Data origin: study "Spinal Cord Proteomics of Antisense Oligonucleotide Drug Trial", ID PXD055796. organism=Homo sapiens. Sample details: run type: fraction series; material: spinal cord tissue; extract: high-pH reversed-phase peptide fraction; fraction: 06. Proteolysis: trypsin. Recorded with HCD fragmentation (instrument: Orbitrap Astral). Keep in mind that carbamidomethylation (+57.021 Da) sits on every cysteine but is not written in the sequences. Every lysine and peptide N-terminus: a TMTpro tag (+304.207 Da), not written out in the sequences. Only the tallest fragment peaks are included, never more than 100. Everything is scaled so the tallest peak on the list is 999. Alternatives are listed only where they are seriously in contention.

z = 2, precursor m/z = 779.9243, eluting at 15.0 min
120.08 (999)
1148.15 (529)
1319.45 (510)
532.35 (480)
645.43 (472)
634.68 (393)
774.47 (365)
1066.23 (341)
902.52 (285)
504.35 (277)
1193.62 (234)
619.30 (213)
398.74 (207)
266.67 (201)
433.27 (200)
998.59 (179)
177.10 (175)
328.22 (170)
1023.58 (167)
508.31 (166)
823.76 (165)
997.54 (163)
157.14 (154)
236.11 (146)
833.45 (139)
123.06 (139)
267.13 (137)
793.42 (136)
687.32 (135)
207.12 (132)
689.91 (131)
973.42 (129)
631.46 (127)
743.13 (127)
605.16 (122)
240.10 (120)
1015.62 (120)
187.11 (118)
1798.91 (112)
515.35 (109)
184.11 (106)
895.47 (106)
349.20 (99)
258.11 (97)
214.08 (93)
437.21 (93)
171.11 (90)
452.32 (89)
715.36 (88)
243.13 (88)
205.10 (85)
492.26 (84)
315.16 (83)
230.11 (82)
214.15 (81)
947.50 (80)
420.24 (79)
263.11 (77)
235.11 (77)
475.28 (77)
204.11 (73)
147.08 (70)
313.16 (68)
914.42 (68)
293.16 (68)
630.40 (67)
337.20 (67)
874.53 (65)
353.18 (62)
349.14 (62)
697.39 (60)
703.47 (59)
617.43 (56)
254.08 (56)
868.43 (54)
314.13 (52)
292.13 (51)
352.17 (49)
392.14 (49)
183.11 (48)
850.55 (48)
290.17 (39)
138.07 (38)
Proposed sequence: QVIEQLSSGFF (almost certain)
PTMs: only the fixed ones
Molecular formula: C66[13C]7H112N14[15N]2O21
Monoisotopic mass: 1557.8363 Da
Precursor error: -1.5 ppm
Matched intensity: 30%
Cleavages seen: 7 of 10
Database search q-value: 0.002
Protein match: Glycogen phosphorylase, muscle form (PYGM, P11217)
Residues: 741-751
Observed mass: 1557.834 Da
Cleavage: one end was not made by the enzyme
Order not shown by the fragments: S7-G9
Fragment assignments: F immonium 120.08, int(SGF) 292.13, y2 313.16, b1 433.27, a2 504.35, b2 532.35, a3 617.43, b3 645.43, b4 774.47, a5 874.53, b5 902.52, y8 914.42, b6-NH3 998.59, b6 1015.62